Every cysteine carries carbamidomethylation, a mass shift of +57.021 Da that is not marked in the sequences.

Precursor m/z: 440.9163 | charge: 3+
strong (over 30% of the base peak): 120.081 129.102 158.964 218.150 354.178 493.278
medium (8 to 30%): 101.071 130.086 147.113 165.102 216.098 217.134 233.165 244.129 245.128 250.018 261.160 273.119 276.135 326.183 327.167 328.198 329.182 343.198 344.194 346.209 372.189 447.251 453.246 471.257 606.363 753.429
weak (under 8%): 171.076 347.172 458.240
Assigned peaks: y(1) +K 147.113; y(2) +A 218.150; y(3) +Q 346.209; y(4) +F 493.278; y(5) +I 606.363; y(6) +F 753.429; b(2) +QS 216.098; b(3) +G 273.119; b(4) +V 372.189; b(5) +V 471.257; y(1)-H2O 129.102; y(1)-NH3 130.086; y(3)-H2O 328.198; y(3)-NH3 329.182; b(4)-H2O 354.178; b(5)-H2O 453.246; a(1) 101.071; a(4) 344.194; int PF-CO 217.134; int FI-CO 233.165; int SGV 244.129; int PF 245.128; int FI 261.160; int FQ 276.135; int SGVV 343.198; int FQA 347.172; imm(F) 120.081
Peptide: QSGVVPFIFQAK
Confidence in the match: secure, 99%
Other contenders: -
Elemental formula: C63H97N15O16 | Monoisotopic mass: 1319.7238 Da | Mass error: +2.5 ppm | Share of listed intensity explained: 76% | Bonds covered: 10 of 11 | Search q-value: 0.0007 | Protein's organism: Equus caballus | Neutral mass: 1319.727 Da | Order not fixed by the main ion series: Q1-S2

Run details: The sample material stems from Equus caballus. Sample details: material: superficial digital flexor tendon interfascicular matrix. Protease for the digest: trypsin. The experiment used Q Exactive as its mass spectrometer.